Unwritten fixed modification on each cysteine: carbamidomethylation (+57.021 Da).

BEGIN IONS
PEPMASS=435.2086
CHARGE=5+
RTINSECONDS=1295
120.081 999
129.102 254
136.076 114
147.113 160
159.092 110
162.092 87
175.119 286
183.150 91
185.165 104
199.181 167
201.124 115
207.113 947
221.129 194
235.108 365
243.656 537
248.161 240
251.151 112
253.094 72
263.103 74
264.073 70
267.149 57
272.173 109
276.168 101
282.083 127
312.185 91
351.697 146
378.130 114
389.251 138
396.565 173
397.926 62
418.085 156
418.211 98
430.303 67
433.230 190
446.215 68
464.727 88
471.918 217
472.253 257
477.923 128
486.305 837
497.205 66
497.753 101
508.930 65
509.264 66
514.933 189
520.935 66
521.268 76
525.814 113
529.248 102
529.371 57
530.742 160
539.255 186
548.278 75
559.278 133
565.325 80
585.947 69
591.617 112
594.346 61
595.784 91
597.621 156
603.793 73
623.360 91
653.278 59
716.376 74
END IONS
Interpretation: SFFDDEEDHWKLHPITR
Probability correct: 99%
Chemical formula: C99H138N26O30
Theoretical neutral mass: 2171.0072 Da
Explained intensity: 56%
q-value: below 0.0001
Taxon: Mus musculus
Neutral mass: 2171.007 Da
Order not fixed by the main ion series: S1-F2, E7-D8, W10-L12
Assignments:
mz,ion
175.12,y1
276.17,y2
389.25,y3
486.31,y4
243.66,y4++
623.36,y5
312.19,y5++
525.81,y8++
594.35,y9++
396.57,y9+++
716.38,y11++
477.92,y11+++
520.94,y12+++
559.28,y13+++
597.62,y14+++
235.11,b2
497.21,b4
207.11,a2
251.15,int. LH
253.09,int. DH
263.10,int. FD
378.13,int. FDD
565.33,int. HWKL
120.08,immonium F
159.09,immonium W
521.27,y12+++ iso1

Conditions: The specimen is from Mus musculus. The sample: material: chromatoid body from testis; genotype: control (Smg6 floxed, Ngn3-Cre negative); extract: DDX4 immunoprecipitation (chromatoid body isolation). Proteins were cut into peptides with trypsin. The measurements used LTQ Orbitrap Elite as the mass spectrometer and HCD for fragmentation.